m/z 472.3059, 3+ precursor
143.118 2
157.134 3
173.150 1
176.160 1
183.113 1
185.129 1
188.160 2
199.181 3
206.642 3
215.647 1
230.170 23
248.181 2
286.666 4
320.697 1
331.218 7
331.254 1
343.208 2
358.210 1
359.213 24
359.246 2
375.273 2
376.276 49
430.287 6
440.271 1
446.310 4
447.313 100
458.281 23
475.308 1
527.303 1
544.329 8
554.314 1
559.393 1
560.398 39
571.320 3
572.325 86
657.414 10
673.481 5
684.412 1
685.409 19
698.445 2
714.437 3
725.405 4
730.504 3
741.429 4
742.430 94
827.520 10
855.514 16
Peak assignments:
mz,ion
157.13,internal LA-CO
185.13,internal LA
215.65,y2-NH3 2+
230.17,tag ion
331.22,a1
359.21,b1
359.25,y1-NH3
376.28,y1
430.29,a2
440.27,b2-H2O
447.31,y2
458.28,b2
544.33,a3
554.31,b3-H2O
560.40,y3
572.33,b3
657.41,a4
673.48,y4
685.41,b4
714.44,a5
725.41,b5-NH3
730.50,y5
742.43,b5
827.52,a6
855.51,b6
Sequence: [TMT6plex]-EVNLGLLAK[TMT6plex] (confident, 99%)
Precursor mass error: -0.2 ppm | Share of listed intensity explained: 93% | Cleavages seen: 8 of 8 | From protein: Protein mono-ADP-ribosyltransferase PARP4 (PARP4, Q9UKK3) | Position in protein: 337-345 | Stretches of unproven order: none

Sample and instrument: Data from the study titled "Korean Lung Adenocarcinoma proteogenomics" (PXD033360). The sample comes from Homo sapiens. Sample details: material: lung tissue; clinical group: never-smoker lung adenocarcinoma without EGFR or ALK alteration; extract: tryptic peptides, high-pH reversed-phase fraction, global proteome; fraction: 15. The proteins had been digested by trypsin. Acquisition: HCD on Q Exactive.